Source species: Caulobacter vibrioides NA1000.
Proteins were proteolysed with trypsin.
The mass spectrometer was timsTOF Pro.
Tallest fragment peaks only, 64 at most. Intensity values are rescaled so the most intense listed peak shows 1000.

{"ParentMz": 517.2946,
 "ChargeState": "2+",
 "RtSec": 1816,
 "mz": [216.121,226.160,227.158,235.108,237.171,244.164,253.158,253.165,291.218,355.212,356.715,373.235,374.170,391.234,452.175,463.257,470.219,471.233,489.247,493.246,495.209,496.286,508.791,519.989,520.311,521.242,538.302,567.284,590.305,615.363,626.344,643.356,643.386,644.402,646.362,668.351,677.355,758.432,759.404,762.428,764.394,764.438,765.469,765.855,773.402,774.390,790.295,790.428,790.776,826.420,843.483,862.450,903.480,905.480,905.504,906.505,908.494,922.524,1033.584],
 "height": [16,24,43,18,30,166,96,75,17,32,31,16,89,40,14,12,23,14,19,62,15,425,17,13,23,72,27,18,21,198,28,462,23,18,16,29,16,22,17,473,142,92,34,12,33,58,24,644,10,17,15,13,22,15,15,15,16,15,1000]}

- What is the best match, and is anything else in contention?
  LRPEFFPK
Conf.: 0.99

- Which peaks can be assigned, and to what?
  y2 = 244.164 | b2-NH3 = 253.165 | internal PEF = 374.170 | y3 = 391.234 | b4 = 496.286 | precursor-NH3^2 = 508.791 | internal PEFF = 521.242 | y4 = 538.302 | a5 = 615.363 | b5 = 643.356 | a6 = 762.428 | y6 = 764.394 | b6-NH3 = 773.402 | b6 = 790.428 | y7-NH3 = 903.480 | precursor = 1033.584

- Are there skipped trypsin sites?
  The peptide contains none.